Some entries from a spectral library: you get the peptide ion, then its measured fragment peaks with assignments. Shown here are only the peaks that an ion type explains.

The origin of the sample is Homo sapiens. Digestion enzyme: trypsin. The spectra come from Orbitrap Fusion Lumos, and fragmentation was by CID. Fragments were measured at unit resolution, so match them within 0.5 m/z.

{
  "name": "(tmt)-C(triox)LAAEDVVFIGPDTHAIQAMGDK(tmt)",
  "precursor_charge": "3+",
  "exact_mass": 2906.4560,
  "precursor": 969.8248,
  "productMz": [376.28, 381.12, 494.20, 495.19, 537.27, 565.20, 566.26, 636.26, 637.28, 679.37, 750.41, 757.10, 765.45, 785.54, 842.02, 878.42, 880.37, 915.78, 979.45, 980.48, 1014.92, 1062.66, 1072.39, 1078.57, 1136.85, 1225.64, 1226.54, 1338.81, 1339.82],
  "ab": [6, 5, 19, 6, 4, 22, 6, 15, 6, 5, 6, 16, 5, 100, 18, 7, 9, 57, 8, 4, 12, 3, 24, 22, 39, 17, 7, 10, 8],
  "ion": ["y1", "b1", "b2", "b2 M+1", "a3", "b3", "b3 M+1", "b4", "b4 M+1", "y4", "y5", "y12 2+", "b5", "y13 2+", "y14 2+", "y6", "b6", "y15 2+", "b7", "b7 M+1", "y17 2+", "y8", "y18 2+", "b8", "y19 2+", "b9", "b9 M+1", "b10", "b10 M+1"]
}
P(correct): 0.90

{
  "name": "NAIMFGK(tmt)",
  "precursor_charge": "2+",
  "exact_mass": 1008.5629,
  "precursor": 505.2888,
  "productMz": [158.02, 186.02, 271.15, 281.10, 299.11, 376.23, 412.85, 415.20, 430.17, 431.19, 433.29, 434.27, 496.23, 549.20, 560.18, 561.21, 577.26, 578.17, 580.31, 581.34, 617.26, 634.21, 635.13, 711.36, 712.32, 824.45, 825.45],
  "ab": [2, 7, 5, 4, 68, 13, 21, 7, 36, 6, 65, 8, 9, 4, 7, 2, 35, 9, 67, 15, 2, 7, 1, 100, 25, 10, 3],
  "ion": ["a2", "b2", "a3", "b3-H2O", "b3", "y1", "y5 2+", "y2-H2O", "b4", "b4 M+1", "y2", "y2 M+1", "precursor-H2O 2+", "a5", "b5-NH3", "b5-NH3 M+1", "b5", "b5 M+1", "y3", "y3 M+1", "b6-NH3", "b6", "b6 M+1", "y4", "y4 M+1", "y5", "y5 M+1"]
}
P(correct): 0.99

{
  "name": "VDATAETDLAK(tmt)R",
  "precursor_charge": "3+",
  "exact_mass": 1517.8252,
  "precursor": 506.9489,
  "productMz": [187.06, 215.06, 286.13, 369.16, 387.17, 388.12, 458.17, 466.84, 501.00, 531.39, 566.88, 617.50, 652.96, 710.26],
  "ab": [4, 11, 5, 8, 6, 1, 5, 7, 44, 25, 69, 36, 100, 15],
  "ion": ["a2", "b2", "b3", "b4-H2O", "b4", "b4 M+1", "b5", "y6 2+", "precursor-H2O 3+", "y7 2+", "y8 2+", "y9 2+", "y10 2+", "y11 2+"]
}
P(correct): 0.99